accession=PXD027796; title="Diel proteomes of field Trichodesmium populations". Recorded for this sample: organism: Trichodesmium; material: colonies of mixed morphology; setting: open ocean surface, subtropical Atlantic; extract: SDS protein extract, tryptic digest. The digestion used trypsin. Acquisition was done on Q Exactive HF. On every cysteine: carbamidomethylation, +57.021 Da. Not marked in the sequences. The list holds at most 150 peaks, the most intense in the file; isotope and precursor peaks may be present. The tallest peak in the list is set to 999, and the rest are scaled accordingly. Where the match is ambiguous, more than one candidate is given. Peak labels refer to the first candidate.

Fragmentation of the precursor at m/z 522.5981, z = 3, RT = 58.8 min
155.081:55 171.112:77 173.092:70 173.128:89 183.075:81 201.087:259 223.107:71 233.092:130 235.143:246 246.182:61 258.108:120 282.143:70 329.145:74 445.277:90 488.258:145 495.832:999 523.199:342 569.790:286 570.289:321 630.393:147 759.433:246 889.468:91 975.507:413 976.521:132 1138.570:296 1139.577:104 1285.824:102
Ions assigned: int(AV) at 171.112; int(AE-CO) at 173.092; int(AE-H2O) at 183.075; int(AE) at 201.087; y2 at 246.182; b3 at 258.108; b4 at 329.145; y4 at 445.277; y9^2 at 488.258; y10^2 at 569.790; y10^2 iso1 at 570.289; y6 at 630.393; y7 at 759.433; y9 at 975.507; y10 at 1138.570; y10 iso1 at 1139.577
Match: GAEAVYSEEGKAQVK
Match confidence: 0.99
Other candidates: nothing close
Formula: C67H108N18O25
Calculated mass: 1564.7733 Da
Bonds covered: 8 of 14
Precursor neutral mass: 1564.772 Da
Order taken from the database: G1-E3, S7-E8, G10-K11, A12-Q13, V14-K15